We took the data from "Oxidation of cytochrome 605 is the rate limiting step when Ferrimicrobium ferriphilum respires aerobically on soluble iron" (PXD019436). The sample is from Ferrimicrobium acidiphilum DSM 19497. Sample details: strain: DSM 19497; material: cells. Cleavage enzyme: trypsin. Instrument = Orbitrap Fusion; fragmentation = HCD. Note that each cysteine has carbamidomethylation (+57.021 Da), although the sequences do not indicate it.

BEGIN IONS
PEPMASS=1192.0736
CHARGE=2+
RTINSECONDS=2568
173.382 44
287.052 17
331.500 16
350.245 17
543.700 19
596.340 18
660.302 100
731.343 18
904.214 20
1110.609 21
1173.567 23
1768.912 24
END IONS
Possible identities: {"DDVGEVPLGGTAVGTGLNAPPGFADG": 0.60}
Measured neutral mass: 2382.133 Da
Marked peaks: 660.302 y_7; 731.343 y_8; 1173.567 y_13; 1768.912 y_20